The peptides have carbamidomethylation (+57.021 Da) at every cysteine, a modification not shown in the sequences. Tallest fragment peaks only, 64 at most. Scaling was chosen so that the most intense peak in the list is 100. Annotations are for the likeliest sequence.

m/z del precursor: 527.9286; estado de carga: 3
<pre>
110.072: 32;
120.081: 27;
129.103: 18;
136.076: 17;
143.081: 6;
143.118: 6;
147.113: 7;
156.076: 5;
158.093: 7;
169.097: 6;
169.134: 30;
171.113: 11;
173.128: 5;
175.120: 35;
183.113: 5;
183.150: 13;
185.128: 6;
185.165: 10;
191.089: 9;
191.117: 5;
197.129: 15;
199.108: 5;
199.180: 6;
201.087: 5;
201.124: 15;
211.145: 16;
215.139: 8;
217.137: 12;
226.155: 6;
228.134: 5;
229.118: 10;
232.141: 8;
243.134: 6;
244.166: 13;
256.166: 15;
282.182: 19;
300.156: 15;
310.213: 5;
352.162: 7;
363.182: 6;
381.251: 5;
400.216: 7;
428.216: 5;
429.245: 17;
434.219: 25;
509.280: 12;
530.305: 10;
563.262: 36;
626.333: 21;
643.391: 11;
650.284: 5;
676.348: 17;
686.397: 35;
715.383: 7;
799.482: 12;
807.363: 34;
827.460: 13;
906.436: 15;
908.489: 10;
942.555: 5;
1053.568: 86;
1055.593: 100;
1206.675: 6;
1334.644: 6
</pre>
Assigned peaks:
y1: 175.120
y2: 232.141
y3: 363.182
y4: 434.219
y5: 563.262
y6: 676.348
b3: 352.162
b8: 807.363
b9: 906.436
y1-NH3: 158.093
imm. H: 110.072
Proposed peptides:
- VDHPATADVLEAMGR - near certain, 99%
PTMs: none | Calculated monoisotopic mass: 1580.7617 Da | Precursor mass error: +1.4 ppm | Explained intensity: 23% | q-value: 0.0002 | Species: Streptomyces rimosus | Measured neutral mass: 1580.764 Da

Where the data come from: The sample under study is from Streptomyces rimosus subsp. rimosus. The proteins were cleaved with trypsin. The instrument was Q Exactive HF. These are deconvoluted peaks, so an ion of higher charge, the precursor included, can appear at its 1+ m/z.